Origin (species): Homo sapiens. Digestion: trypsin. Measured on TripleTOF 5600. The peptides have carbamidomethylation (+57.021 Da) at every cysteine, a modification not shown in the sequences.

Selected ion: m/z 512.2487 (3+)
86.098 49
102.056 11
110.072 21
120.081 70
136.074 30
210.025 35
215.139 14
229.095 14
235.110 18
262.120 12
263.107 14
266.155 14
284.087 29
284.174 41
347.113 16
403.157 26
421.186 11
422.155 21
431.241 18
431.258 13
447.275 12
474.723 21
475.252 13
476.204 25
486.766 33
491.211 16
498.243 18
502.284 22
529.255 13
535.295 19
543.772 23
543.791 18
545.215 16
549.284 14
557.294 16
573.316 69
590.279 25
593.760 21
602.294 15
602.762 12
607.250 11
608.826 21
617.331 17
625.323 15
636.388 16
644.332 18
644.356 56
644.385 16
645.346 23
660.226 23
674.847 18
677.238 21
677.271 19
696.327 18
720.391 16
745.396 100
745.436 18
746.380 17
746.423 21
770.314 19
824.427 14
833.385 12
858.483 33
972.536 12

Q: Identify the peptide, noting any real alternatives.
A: {"EGDFNNLTAAAFHK": "very strong, 99%"}

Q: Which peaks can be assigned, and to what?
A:
y2 +HK 284.174
y3 +F 431.241
y4 +A 502.284
y5 +A 573.316
y6 +A 644.356
y7 +T 745.396
y8 +L 858.483
y9 +N 972.536
y9++ 486.766
y10++ +N 543.791
y11++ +F 617.331
y12++ +D 674.847
b3-H2O 284.087
b6-NH3 660.226
a1 102.056
internal-LT 215.139
internal-NN 229.095
internal-FN 262.120
imm L/I 86.098
imm H 110.072
imm F 120.081

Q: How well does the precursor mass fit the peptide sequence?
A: A theoretical m/z of 512.2477 puts the error at +2.0 ppm.

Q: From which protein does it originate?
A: Periodic tryptophan protein 2 homolog (PWP2, Q15269), residues 285 to 298.

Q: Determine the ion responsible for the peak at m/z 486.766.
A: m/z 486.766 is y9++: the last 9 residues (NLTAAAFHK), charge 2+.